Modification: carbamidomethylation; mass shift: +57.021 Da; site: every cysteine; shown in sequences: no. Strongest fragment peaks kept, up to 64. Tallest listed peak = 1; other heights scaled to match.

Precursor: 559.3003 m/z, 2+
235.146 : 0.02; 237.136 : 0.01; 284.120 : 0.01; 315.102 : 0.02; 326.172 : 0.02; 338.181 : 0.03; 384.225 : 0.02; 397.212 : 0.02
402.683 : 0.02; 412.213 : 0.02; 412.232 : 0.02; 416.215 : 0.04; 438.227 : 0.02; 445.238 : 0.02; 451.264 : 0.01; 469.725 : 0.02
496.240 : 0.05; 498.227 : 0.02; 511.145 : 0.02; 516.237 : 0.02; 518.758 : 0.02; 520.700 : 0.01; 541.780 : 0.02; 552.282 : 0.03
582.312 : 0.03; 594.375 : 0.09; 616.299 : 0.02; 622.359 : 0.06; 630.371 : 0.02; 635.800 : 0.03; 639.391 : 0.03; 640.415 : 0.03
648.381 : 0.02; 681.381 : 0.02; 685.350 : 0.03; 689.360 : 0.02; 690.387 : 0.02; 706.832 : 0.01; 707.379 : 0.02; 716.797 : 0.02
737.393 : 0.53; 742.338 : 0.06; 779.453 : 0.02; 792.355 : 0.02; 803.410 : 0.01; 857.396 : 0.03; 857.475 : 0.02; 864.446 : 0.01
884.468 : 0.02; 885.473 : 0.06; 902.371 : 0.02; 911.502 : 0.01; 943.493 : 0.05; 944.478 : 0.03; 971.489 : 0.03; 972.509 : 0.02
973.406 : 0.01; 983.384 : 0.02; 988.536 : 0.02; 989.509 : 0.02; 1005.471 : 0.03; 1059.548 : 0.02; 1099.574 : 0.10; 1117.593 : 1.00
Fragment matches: b(2)-NH3 = 237.136, internal PID = 326.172, b(4) = 412.232, y(4) = 496.240, a(6) = 594.375, b(6) = 622.359, y(6)-NH3 = 689.360, b(7) = 737.393, y(8) = 864.446, b(8) = 884.468, y(9)-H2O = 943.493, y(9)-NH3 = 944.478, b(9) = 971.489, prec = 1117.593
Sequences that fit:
1. RPSAPIDFSK | 0.99
Molecular formula: C50H80N14O15 | Calculated monoisotopic mass: 1116.5928 Da | Mass error: -6.0 ppm | Bond coverage: 6 of 9 | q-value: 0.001 | Taxon: Mus musculus | Observed mass: 1116.586 Da | Stretches of unproven order: R1-P2, S3-A4, P5-I6

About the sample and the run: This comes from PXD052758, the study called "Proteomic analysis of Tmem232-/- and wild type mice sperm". The material is from Mus musculus. The study asks how loss of the transmembrane protein TMEM232 causes immotile, malformed sperm and male infertility in mice. Sperm from caudal epididymides of three Tmem232 knockout and three wild-type adult mice were compared by TMT-labelled quantitative proteomics. Sample details: material: sperm from caudal epididymis; time: 8 weeks old; multiplexed genotypes: Tmem232 knockout and wild type. For digestion, trypsin was used. Tandem mass spectra were obtained on timsTOF Pro. The peak lists were processed by MaxQuant, which moves fragments of known charge to their 1+ m/z.